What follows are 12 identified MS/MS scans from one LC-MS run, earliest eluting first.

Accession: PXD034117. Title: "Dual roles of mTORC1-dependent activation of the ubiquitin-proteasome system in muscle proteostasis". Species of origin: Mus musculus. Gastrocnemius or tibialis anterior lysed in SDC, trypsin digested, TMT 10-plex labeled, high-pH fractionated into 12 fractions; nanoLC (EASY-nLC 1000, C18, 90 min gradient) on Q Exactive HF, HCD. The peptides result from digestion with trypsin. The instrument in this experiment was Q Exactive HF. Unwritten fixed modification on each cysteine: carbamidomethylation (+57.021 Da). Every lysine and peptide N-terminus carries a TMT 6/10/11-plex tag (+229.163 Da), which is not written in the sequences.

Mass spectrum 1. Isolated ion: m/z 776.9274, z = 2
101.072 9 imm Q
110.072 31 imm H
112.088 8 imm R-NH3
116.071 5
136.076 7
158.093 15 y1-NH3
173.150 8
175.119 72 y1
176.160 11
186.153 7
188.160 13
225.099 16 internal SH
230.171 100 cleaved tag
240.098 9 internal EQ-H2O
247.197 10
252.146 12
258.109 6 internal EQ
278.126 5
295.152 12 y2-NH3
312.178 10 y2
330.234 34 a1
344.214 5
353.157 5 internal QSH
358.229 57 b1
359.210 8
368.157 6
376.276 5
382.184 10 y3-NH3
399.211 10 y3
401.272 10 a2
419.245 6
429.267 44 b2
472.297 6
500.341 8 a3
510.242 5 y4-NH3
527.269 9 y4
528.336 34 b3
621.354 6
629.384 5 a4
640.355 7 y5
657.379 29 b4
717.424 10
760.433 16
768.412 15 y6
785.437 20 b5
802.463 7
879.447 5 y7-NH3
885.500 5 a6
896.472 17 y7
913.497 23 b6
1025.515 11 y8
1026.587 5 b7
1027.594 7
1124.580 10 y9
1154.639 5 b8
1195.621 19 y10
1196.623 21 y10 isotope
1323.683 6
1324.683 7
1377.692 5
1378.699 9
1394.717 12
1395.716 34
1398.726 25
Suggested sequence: QAVEQQIQSHR - 99%
Chemical formula: C62[13C]4H110N21[15N]O21; Explained intensity: 73%; Backbone bonds with an ion: 10 of 10

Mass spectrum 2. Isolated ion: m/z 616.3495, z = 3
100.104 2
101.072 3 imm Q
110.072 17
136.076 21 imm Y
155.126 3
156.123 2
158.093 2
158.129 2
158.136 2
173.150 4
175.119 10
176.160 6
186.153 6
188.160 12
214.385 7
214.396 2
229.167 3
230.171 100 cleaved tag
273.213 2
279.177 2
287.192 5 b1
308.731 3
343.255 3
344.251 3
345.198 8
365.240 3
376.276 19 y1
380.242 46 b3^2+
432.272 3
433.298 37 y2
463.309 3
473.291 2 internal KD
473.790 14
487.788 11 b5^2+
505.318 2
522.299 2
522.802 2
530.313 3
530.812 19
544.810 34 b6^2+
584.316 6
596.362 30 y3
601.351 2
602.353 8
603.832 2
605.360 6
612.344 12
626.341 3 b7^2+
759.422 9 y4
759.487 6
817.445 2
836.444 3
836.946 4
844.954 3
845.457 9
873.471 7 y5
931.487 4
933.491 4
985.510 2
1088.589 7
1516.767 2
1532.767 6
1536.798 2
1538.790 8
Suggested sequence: GKDSQNYYGK - 99%
Chemical formula: C74[13C]12H134N17[15N]3O24; Explained intensity: 57%; Backbone bonds with an ion: 7 of 9

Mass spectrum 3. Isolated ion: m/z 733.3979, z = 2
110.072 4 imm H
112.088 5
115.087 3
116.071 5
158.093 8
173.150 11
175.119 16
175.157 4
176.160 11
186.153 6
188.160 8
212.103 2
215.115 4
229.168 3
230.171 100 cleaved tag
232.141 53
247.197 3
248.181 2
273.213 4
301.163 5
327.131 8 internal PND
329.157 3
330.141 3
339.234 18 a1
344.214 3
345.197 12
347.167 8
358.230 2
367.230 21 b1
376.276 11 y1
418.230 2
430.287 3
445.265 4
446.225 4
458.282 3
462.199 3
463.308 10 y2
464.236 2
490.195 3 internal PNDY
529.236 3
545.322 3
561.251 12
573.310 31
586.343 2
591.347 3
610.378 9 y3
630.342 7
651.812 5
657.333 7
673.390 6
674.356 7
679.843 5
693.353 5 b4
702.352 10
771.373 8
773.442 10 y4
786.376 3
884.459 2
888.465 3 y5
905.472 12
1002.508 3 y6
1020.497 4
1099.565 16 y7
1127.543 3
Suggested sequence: HPNDYFSK - 99%
Chemical formula: C62[13C]8H102N14[15N]2O18; Explained intensity: 40%; Backbone bonds with an ion: 7 of 7

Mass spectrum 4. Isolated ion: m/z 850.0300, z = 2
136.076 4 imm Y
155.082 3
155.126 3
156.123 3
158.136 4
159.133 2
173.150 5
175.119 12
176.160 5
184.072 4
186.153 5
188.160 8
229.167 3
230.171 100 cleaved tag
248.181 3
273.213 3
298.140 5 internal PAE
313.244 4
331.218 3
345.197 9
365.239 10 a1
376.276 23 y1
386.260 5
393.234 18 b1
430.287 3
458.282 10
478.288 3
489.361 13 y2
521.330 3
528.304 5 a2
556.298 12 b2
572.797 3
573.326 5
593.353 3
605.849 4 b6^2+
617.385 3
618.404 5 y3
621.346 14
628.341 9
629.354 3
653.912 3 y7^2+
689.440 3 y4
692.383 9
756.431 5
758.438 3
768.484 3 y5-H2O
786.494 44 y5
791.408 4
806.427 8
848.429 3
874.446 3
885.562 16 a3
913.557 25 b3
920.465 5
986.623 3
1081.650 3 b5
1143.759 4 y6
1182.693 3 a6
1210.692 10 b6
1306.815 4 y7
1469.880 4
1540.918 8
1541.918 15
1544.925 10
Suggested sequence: YYKPAEIK - 99%
Chemical formula: C73[13C]12H134N13[15N]3O19; Explained intensity: 59%; Backbone bonds with an ion: 7 of 7

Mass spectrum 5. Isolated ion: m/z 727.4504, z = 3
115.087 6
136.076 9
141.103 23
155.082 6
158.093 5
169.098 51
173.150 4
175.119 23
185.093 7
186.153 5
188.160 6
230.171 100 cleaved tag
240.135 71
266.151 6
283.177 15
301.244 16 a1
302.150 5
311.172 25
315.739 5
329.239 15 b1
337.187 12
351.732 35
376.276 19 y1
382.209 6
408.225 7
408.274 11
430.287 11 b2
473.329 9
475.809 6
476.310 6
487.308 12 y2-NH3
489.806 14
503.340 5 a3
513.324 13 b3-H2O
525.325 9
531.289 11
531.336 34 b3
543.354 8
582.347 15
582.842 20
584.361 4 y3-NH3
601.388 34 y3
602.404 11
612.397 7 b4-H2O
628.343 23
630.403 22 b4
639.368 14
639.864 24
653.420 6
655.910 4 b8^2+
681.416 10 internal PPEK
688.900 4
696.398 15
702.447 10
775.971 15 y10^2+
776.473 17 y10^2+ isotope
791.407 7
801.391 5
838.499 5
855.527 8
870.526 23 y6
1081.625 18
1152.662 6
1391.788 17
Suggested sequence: VTTVPPEKPATPQK - 99%
Chemical formula: C91[13C]12H173N20[15N]3O27; Explained intensity: 37%; Backbone bonds with an ion: 7 of 13

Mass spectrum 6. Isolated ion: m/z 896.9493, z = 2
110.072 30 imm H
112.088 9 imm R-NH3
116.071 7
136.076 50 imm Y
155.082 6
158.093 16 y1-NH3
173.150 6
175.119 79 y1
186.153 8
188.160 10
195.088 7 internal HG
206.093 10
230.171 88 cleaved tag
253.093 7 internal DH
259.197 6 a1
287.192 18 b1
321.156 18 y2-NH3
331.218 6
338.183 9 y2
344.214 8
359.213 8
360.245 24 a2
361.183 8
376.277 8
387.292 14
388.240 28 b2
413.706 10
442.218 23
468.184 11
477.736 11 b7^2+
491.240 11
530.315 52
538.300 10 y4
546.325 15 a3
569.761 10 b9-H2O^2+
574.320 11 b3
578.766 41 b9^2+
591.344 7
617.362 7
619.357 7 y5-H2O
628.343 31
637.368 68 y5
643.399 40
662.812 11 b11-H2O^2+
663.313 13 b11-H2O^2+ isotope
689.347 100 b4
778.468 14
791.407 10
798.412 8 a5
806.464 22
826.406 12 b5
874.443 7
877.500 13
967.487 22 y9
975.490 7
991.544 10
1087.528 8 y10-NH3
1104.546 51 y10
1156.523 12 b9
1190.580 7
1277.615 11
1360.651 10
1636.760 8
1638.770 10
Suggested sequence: GTWDHGASDVSLYR - 99%
Chemical formula: C76[13C]4H118N21[15N]O25; Explained intensity: 65%; Backbone bonds with an ion: 10 of 13

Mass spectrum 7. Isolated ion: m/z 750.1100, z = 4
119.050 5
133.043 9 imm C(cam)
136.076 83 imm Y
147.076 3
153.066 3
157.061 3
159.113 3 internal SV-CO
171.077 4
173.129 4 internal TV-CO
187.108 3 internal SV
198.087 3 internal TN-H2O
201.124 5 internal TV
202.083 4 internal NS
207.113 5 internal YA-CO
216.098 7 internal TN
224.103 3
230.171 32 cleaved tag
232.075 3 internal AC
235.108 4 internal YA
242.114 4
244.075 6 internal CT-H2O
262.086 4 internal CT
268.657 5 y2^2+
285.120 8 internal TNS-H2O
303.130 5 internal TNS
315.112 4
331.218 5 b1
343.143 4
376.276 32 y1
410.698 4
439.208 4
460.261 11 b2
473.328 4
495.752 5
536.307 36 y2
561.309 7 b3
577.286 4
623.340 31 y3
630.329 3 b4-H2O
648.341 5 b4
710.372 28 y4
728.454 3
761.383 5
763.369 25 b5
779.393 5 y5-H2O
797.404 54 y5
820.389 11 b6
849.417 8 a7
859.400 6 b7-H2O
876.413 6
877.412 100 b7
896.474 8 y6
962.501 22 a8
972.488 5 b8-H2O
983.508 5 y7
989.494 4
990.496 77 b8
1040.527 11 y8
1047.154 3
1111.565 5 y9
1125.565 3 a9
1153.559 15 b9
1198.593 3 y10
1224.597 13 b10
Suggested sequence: TETSDGGLYACTVTNSAGSVSSSCK - 99%
Chemical formula: C116[13C]8H203N31[15N]2O48S2; Explained intensity: 90%; Backbone bonds with an ion: 20 of 24

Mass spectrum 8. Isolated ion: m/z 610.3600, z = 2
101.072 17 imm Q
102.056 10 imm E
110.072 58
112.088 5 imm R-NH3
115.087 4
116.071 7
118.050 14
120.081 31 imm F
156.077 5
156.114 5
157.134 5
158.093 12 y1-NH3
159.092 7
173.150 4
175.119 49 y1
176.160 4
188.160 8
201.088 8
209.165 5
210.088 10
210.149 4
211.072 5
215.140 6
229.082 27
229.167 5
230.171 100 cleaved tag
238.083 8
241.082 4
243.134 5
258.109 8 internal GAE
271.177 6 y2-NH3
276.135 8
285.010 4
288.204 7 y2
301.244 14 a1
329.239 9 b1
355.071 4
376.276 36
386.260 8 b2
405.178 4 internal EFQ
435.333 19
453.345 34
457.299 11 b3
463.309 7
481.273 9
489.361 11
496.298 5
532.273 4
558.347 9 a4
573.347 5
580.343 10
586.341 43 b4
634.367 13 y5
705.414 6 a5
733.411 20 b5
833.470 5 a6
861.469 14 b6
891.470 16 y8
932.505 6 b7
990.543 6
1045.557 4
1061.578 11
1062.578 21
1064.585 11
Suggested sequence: VGAEFQALR - 90%
Chemical formula: C52[13C]4H91N14[15N]O15; Explained intensity: 50%; Backbone bonds with an ion: 8 of 8

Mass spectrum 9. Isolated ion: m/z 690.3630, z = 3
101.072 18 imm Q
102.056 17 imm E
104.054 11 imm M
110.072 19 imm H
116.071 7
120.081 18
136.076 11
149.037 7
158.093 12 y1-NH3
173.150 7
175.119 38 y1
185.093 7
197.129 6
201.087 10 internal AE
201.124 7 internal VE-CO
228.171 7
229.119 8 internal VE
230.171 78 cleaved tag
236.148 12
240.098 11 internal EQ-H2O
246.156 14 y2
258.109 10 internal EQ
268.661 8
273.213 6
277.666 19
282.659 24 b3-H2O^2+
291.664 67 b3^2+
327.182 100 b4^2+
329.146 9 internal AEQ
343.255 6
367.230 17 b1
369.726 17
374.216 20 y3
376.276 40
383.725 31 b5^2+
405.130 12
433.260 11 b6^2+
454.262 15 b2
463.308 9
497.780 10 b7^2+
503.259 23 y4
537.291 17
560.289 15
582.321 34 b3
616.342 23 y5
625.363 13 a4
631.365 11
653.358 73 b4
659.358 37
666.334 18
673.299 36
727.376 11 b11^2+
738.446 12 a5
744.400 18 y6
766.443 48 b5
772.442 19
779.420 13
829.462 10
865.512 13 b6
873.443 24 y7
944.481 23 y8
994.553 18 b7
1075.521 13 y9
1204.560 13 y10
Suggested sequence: HSQALVEMAEQLEQAR - 99%
Chemical formula: C84[13C]4H146N25[15N]O29S; Explained intensity: 71%; Backbone bonds with an ion: 15 of 15

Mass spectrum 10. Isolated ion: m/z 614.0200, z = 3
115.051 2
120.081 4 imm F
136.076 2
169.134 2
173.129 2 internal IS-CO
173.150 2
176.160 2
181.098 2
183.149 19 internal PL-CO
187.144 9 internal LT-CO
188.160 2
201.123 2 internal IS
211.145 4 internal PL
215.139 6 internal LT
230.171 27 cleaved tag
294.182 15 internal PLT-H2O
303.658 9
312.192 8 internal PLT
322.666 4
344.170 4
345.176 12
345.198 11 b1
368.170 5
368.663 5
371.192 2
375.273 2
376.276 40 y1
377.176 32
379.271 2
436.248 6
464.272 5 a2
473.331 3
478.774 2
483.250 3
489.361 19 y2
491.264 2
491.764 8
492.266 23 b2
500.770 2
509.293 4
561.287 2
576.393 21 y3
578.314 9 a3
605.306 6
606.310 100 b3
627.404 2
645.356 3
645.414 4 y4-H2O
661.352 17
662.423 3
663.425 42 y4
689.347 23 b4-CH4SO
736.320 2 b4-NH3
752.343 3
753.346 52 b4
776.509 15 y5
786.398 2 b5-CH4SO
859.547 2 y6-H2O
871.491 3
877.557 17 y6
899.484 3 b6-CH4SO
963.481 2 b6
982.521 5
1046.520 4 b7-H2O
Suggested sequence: DFNM[Oxidation]PLTISSLK - 99%
Chemical formula: C77[13C]8H140N16[15N]2O24S; Explained intensity: 75%; Backbone bonds with an ion: 10 of 11

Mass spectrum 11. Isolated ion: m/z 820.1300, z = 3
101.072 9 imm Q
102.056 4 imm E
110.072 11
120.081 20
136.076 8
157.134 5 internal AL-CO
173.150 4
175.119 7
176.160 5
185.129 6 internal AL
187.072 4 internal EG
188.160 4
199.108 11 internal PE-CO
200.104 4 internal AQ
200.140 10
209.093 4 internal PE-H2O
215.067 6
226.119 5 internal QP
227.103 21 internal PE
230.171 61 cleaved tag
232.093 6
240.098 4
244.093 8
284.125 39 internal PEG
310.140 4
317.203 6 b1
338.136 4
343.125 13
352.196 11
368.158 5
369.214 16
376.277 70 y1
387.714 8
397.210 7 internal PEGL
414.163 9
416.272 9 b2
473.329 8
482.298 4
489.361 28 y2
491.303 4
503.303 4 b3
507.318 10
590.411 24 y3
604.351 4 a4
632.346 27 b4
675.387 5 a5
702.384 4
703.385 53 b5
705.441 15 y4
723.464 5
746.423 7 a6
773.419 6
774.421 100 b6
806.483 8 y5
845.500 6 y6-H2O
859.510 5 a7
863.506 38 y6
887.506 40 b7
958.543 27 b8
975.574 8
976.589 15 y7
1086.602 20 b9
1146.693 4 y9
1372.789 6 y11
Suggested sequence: SVSEAALAQPEGLLGTDTLK - 90%
Chemical formula: C102[13C]8H186N24[15N]2O36; Explained intensity: 77%; Backbone bonds with an ion: 17 of 19

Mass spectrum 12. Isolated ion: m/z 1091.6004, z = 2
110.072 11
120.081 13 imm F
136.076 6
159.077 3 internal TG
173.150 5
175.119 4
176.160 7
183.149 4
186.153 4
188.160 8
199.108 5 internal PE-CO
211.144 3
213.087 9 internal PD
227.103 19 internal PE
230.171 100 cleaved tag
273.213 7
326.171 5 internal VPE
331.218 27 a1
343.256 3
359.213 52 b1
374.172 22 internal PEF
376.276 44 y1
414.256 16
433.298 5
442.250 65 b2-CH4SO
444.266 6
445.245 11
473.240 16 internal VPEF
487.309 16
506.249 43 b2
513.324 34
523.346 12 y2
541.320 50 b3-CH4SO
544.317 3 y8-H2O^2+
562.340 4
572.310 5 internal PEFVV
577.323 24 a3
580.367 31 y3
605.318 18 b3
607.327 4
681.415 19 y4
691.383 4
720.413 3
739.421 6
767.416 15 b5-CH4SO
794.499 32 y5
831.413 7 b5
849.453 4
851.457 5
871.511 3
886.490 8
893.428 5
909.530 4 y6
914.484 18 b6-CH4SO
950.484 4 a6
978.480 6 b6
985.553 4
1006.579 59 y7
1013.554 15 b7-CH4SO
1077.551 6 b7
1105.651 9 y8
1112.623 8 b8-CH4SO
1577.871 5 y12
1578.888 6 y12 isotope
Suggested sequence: EM[Oxidation]VPEFVVPDLTGFK - 99%
Chemical formula: C96[13C]8H162N18[15N]2O28S; Explained intensity: 80%; Backbone bonds with an ion: 13 of 14